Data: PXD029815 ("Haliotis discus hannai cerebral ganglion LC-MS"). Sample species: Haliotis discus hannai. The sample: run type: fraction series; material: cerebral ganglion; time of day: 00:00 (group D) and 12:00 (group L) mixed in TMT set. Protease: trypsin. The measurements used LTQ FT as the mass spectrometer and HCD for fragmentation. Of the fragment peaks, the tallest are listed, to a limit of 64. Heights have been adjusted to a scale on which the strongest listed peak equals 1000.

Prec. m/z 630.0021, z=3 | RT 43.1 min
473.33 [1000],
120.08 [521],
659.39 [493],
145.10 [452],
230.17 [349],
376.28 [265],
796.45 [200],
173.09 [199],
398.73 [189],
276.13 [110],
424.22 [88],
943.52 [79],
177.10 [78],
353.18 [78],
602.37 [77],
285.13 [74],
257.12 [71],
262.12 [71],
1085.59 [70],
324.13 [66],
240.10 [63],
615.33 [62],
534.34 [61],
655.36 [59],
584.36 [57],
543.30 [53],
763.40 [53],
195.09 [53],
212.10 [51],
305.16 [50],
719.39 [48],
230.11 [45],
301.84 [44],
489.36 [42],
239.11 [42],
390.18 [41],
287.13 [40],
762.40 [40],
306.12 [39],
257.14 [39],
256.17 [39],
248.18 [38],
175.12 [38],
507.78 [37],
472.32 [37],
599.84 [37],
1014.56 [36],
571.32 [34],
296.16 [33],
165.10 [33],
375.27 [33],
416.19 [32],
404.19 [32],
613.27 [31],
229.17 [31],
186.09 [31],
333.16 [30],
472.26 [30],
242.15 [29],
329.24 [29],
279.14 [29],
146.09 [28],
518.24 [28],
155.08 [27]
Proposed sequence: TAGGFQQIAAFHGEPK(+229.16)
Conf.: 99%
Calculated mass: 1886.9842 Da
Precursor error: +0.2 ppm
Intensity explained: 82%
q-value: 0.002
Source protein: Hemocyanin type 2 (A0A7R6MNQ8)
Annotation: immonium F (120.08), a2+ (145.10), b2-H2O+ (155.08), b2+ (173.09), internal-AGG (186.09), internal-HG (195.09), b3-H2O+ (212.10), b3+ (230.11), cleaved tag (230.17), internal-QI (242.15), internal-IAA (256.17), internal-QQ (257.12), internal-FH-CO (257.14), internal-GGF (262.12), internal-FQ (276.13), internal-FH (285.13), b4+ (287.13), internal-HGE-H2O (306.12), internal-HGE (324.13), internal-GFQ (333.16), y1+ (376.28), internal-GGFQ (390.18), y5++ (398.73), internal-FQQ (404.19), b5-H2O+ (416.19), y6++ (472.26), y2+ (473.33), y7++ (507.78), y8++ (543.30), y3-H2O+ (584.36), y9++ (599.84), y3+ (602.37), y10-NH3++ (655.36), y4+ (659.39), y11-NH3++ (719.39), y5+ (796.45), y6+ (943.52), y7+ (1014.56), y8+ (1085.59)